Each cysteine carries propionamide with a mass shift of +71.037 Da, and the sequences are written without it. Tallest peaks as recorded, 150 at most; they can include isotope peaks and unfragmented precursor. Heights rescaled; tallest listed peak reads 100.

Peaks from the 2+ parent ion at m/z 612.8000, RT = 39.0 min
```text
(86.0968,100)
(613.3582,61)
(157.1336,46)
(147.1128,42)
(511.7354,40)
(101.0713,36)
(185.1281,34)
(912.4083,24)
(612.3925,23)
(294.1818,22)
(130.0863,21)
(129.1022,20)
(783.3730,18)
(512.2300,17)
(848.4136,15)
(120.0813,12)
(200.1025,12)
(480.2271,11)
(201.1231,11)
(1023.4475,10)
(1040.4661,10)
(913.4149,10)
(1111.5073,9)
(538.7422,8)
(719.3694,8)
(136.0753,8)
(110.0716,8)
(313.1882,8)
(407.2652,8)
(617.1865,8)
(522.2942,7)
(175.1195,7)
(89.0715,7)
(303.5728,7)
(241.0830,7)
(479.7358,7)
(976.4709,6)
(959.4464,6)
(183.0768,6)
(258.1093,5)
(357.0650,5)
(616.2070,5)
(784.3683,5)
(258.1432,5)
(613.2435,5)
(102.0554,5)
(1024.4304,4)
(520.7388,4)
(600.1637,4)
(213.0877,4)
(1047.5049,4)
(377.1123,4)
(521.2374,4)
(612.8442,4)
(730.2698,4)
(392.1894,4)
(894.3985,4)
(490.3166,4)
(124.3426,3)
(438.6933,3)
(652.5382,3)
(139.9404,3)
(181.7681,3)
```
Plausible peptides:
1. LAQENM(ox)DLFK, very strong, 99%
Modified residues: oxidation on M6
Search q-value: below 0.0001
Protein: Catenin alpha-1 (CTNNA1, Q3MHM6)
Location: 479-488
Precursor neutral mass: 1223.585 Da
Stretches of unproven order: N5-M6
Ion assignments: 86.0968 (imm L/I) | 101.0713 (imm Q) | 102.0554 (imm E) | 120.0813 (imm F) | 129.1022 (y1-H2O) | 130.0863 (y1-NH3) | 147.1128 (y1) | 157.1336 (a2) | 185.1281 (b2) | 200.1025 (internal AQ) | 258.1093 (internal QE) | 294.1818 (y2) | 313.1882 (b3) | 377.1123 (internal NM(ox)D) | 392.1894 (y6++) | 407.2652 (y3) | 511.7354 (y8-H2O++) | 512.2300 (y8-NH3++) | 520.7388 (y8++) | 521.2374 (y8++ isotope) | 522.2942 (y4) | 719.3694 (y6-CH4SO) | 783.3730 (y6) | 848.4136 (y7-CH4SO) | 894.3985 (y7-H2O) | 912.4083 (y7) | 913.4149 (y7 isotope) | 976.4709 (y8-CH4SO) | 1023.4475 (y8-NH3) | 1040.4661 (y8) | 1047.5049 (y9-CH4SO) | 1111.5073 (y9)

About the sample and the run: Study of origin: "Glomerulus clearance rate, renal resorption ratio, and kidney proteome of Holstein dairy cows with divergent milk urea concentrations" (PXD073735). The specimen is from Bos taurus. Sample conditions: strain: German Holstein; material: kidney cortex and medulla; medium: total mixed ration, 15% crude protein. Digestion enzyme: trypsin. Analysis was carried out on Q Exactive HF.